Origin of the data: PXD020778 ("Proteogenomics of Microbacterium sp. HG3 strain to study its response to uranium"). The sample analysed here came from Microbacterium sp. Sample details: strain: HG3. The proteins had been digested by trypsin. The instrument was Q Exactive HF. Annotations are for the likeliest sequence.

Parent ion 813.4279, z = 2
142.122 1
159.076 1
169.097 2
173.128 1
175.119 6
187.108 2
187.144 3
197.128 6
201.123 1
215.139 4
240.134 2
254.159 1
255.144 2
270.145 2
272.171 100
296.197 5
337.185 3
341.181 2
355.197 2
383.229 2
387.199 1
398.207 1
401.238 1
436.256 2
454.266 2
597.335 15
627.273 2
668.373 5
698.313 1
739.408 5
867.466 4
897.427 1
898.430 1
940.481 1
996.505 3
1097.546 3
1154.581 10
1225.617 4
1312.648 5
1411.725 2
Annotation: y(1) 175.119; y(2) 272.171; y(3) 387.199; y(5) 597.335; y(6) 668.373; y(7) 739.408; y(8) 867.466; y(9) 996.505; y(11) 1154.581; y(12) 1225.617; y(13) 1312.648; y(14) 1411.725; b(2) 215.139; b(4) 401.238; y(2)-H2O 254.159; y(2)-NH3 255.144; b(2)-H2O 197.128; b(3)-H2O 296.197; b(4)-H2O 383.229; b(5)-H2O 454.266; b(10)-H2O 940.481; a(2) 187.144; int(SA) 159.076; int(AP) 169.097; int(TV-CO) 173.128; int(VS) 187.108; int(TV) 201.123; int(AAP) 240.134
What it could be:
- LTVSAGTEQAAPIDPR (confidence 0.99)
Molecular formula: C69H116N20O25
Calculated mass: 1624.8420 Da
Precursor mass error: -0.5 ppm
Explained intensity: 90%
Bond coverage: 12 of 15
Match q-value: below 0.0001
Order taken from the database: L1-T2, G6-T7, P12-I13